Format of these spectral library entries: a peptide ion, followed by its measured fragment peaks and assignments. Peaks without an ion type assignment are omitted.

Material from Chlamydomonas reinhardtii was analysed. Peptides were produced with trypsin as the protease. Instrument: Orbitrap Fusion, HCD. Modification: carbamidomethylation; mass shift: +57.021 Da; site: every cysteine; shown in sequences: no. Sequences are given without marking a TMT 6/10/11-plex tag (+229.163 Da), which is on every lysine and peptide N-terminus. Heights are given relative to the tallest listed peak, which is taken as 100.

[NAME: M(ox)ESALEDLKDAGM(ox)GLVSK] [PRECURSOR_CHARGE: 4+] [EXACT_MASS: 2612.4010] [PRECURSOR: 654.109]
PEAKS
230.171:10 "tag ion"
376.276:41 "y1"
463.308:100 "y2"
562.375:80 "y3"
664.318:29 "b4"
732.484:14 "y5"
740.428:8 "y10++"
746.411:23 "b9++"
777.408:14 "b5"
803.924:17 "b10++"
839.439:31 "b11++"
854.486:10 "y12++"
867.954:27 "b12++"
941.475:9 "b13++"
969.984:45 "b14++"
1026.529:8 "b15++"
Confidence in the match: 0.99

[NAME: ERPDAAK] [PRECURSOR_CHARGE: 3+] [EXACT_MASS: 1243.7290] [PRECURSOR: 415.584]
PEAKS
213.087:9 "int(PD)"
230.171:33 "tag ion"
258.161:16 "b2++"
364.201:100 "b4++"
376.279:46 "y1"
447.314:48 "y2"
498.289:49 "b2-NH3"
518.352:73 "y3"
633.380:14 "y4"
710.370:35 "b4-NH3"
727.399:6 "b4"
730.434:20 "y5"
781.409:9 "b5-NH3"
Confidence in the match: 0.99

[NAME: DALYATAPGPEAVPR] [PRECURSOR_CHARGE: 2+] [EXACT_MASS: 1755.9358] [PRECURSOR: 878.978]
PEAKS
175.118:15 "y1"
230.170:48 "tag ion"
255.146:17 "y2-NH3"
272.172:25 "y2"
345.196:37 "b1"
381.178:16 "int(PGPE)"
416.234:44 "b2"
442.277:26 "y4"
501.325:16 "a3"
529.320:70 "b3"
692.383:48 "b4"
707.377:20 "y7-H2O"
763.419:44 "b5"
822.442:100 "y8"
864.469:40 "b6"
869.976:23 "precursor-H2O++"
893.484:35 "y9"
917.498:27 "b7-H2O"
935.503:68 "b7"
994.539:38 "y10"
1065.567:46 "y11"
1228.635:64 "y12"
1341.716:23 "y13"
1412.747:26 "y14"
Confidence in the match: 0.99

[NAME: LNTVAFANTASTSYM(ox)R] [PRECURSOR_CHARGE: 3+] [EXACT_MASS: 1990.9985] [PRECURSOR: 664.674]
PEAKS
120.081:41 "imm F"
175.120:5 "y1"
198.087:4 "int(NT-H2O)"
216.098:6 "int(NT)"
219.113:6 "int(AF)"
230.171:6 "tag ion"
343.255:4 "b1"
457.297:5 "b2"
508.253:6 "y4-CH4SO"
558.346:33 "b3"
609.302:9 "y5-CH4SO"
629.418:5 "a4"
657.415:34 "b4"
673.294:8 "y5"
696.332:34 "y6-CH4SO"
728.451:100 "b5"
760.332:29 "y6"
767.368:25 "y7-CH4SO"
831.366:21 "y7"
847.527:5 "a6"
868.417:11 "y8-CH4SO"
875.521:34 "b6"
932.416:8 "y8"
946.559:22 "b7"
982.459:16 "y9-CH4SO"
1029.441:4 "y9-NH3"
1046.455:10 "y9"
1053.498:6 "y10-CH4SO"
1060.603:8 "b8"
Confidence in the match: 0.99

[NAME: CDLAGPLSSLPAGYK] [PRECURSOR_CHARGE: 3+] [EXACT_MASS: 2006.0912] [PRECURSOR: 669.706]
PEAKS
141.102:4 "int(PA-CO)"
169.098:4 "int(PA)"
183.149:5 "int(PL-CO)"
211.144:2 "int(PL)"
226.119:3 "int(AGP)"
230.171:5 "tag ion"
376.276:11 "y1"
382.729:15 "y5++"
505.229:5 "b2"
539.340:7 "y2"
596.362:26 "y3"
618.313:8 "b3"
667.400:17 "y4"
689.351:24 "b4"
746.372:78 "b5"
764.452:100 "y5"
877.538:2 "y6"
928.516:2 "a7"
956.510:6 "b7"
1025.533:2 "b8-H2O"
1043.544:3 "b8"
1112.564:16 "b9-H2O"
1130.574:7 "b9"
1225.647:2 "b10-H2O"
1243.658:3 "b10"
Confidence in the match: 0.99